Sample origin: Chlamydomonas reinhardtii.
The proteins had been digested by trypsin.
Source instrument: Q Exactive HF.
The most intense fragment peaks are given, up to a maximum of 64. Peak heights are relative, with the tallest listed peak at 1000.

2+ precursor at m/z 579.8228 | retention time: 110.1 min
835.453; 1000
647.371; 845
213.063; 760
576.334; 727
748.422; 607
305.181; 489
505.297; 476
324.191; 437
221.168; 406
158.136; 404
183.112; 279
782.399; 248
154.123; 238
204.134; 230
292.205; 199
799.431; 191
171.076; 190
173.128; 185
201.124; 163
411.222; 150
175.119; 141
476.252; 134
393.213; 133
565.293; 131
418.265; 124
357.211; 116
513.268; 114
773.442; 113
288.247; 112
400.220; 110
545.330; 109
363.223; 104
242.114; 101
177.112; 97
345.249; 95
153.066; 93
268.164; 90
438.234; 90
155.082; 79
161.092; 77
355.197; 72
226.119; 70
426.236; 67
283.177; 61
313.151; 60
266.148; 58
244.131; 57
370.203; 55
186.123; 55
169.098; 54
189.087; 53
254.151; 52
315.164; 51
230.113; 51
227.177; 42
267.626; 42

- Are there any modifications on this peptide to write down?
  Yes. Mods: cyclisation to pyroglutamate on the N-terminus.

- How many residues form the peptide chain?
  12 amino acid residues.

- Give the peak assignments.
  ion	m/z
y(2) +GK	204.134
y(3) +T	305.181
y(4) +L	418.265
y(5) +S	505.297
y(6) +A	576.334
y(7) +A	647.371
y(8) +T	748.422
y(9) +S	835.453
b(3) +(-17.03)-QVI	324.191
b(4) +S	411.222
y(2)-H2O	186.123
b(4)-H2O	393.213
b(6)-H2O	565.293
a(2)	183.112
internal-ST-CO	161.092
internal-ST-H2O	171.076
internal-IS-CO	173.128
internal-ST	189.087
internal-IS	201.124
internal-AAS	230.113

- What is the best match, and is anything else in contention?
    (-17.03)-QVISTAASLTGK [firm, 99%]

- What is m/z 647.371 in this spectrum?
  The ion at m/z 647.371 is y(7), corresponding to the last 7 residues (AASLTGK), charge 1+.

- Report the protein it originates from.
  Uncharacterized protein (CHLRE_07g338050v5, A8JCE9), residues 59 to 70.

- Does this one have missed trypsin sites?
  It has none.